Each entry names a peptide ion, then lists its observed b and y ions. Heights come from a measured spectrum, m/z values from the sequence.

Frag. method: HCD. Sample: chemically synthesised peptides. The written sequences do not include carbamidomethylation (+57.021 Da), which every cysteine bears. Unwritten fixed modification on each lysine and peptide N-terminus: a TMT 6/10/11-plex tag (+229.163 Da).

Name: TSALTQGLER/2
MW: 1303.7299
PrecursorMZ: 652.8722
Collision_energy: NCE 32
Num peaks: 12
175.1190 999 y1
331.2179 400 b1
418.2499 200 b2
489.2870 400 b3
602.3711 599 b4
816.4574 200 y7
831.4774 400 b6
887.4945 200 y8
888.4988 599 b7
974.5266 599 y9
1001.5829 400 b8
1130.6255 599 b9

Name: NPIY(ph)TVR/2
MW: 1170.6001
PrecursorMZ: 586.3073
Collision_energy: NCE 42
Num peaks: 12
175.1190 899 y1
274.1874 130 y2
344.2131 999 b1
375.2350 80 y3
414.7044 50 y6++
441.2659 130 b2
554.3500 480 b3
618.2647 110 y4
731.3488 40 y5
797.3796 170 b4
828.4016 450 y6
898.4273 90 b5

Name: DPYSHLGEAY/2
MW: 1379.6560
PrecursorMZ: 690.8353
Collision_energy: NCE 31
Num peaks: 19
182.0812 60 y1
253.1183 70 y2
345.1971 330 b1
415.2057 989 b5++
442.2499 20 b2
471.7478 330 b6++
500.2585 500 b7++
552.2664 30 y5
564.7798 999 b8++
600.2983 450 b9++
605.3132 180 b3
689.3253 50 y6
692.3453 959 b4
776.3574 20 y7
829.4042 410 b5
942.4882 60 b6
999.5097 30 b7
1036.4734 70 y9
1128.5522 20 b8

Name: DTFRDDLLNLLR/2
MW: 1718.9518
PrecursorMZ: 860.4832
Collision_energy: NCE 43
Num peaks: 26
175.1190 999 y1
288.2030 140 y2
345.1971 350 b1
401.2871 90 y3
446.2448 150 b2
490.2378 490 b6++
515.3300 90 y4
546.7798 100 b7++
564.3302 20 y9++
593.3132 120 b3
603.3218 90 b8++
628.4141 70 y5
660.3433 390 b9++
688.3882 240 y11++
716.8853 50 b10++
741.4981 460 y6
749.4144 50 b4
773.4274 30 b11++
856.5251 230 y7
864.4413 60 b5
971.5520 100 y8
979.4683 150 b6
1092.5522 20 b7
1205.6364 20 b8
1319.6793 60 b9
1545.8474 20 b11

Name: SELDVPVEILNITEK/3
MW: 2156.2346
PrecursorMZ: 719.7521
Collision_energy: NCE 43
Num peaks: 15
317.2022 20 b1
376.2757 280 y1
446.2448 80 b2
505.3183 170 y2
559.3289 60 b3
606.3660 360 y3
674.3558 999 b4
719.4501 150 y4
773.4243 839 b5
833.4930 110 y5
870.4770 40 b6
946.5771 30 y6
969.5454 90 b7
1098.5880 170 b8
1211.6721 20 b9

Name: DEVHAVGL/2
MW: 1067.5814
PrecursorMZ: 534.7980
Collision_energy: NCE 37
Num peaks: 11
132.1019 10 y1
189.1234 40 y2
345.1971 30 b1
355.6872 999 b4++
391.2057 280 b5++
440.7399 20 b6++
469.2507 20 b7++
474.2397 150 b2
573.3082 529 b3
710.3671 60 b4
781.4042 20 b5

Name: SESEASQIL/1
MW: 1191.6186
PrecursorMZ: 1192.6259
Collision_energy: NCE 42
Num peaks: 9
132.1019 20 y1
245.1860 20 y2
317.2022 470 b1
446.2448 689 b2
533.2769 529 b3
662.3195 999 b4
733.3566 440 b5
820.3886 240 b6
948.4471 100 b7

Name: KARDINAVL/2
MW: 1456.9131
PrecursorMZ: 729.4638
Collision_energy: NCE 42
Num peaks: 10
132.1019 60 y1
231.1703 134 y2
465.3003 626 b4++
521.8423 60 b5++
578.8638 999 b6++
587.4281 164 b1
614.3823 522 b7++
663.9165 253 b8++
871.4996 89 y8
1156.7202 89 b6

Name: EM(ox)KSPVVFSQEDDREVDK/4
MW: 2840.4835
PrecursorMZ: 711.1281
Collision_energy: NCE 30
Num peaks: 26
359.2128 69 b1
376.2757 344 y1
438.2610 379 y5++
475.7727 103 b4++
491.3027 172 y2
495.7745 999 y6++
553.2880 103 y7++
573.8333 138 b6++
590.3711 103 y3
623.3675 138 b7++
681.8386 34 y9++
696.9017 69 b8++
719.4137 103 y4
725.3546 69 y10++
740.4177 34 b9++
779.4214 69 y16+++
798.8888 138 y11++
822.7456 34 b17+++
828.4332 34 y17+++
848.4230 138 y12++
897.9572 34 y13++
926.4818 172 b12++
946.4836 207 y14++
983.9952 34 b13++
989.9996 69 y15++
1233.6147 69 b17++

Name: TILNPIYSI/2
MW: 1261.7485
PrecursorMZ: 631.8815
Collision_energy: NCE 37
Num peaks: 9
132.1019 30 y1
219.1339 110 y2
331.2179 30 b1
382.1973 20 y3
444.3019 150 b2
557.3860 180 b3
671.4290 999 b4
768.4817 60 b5
881.5658 100 b6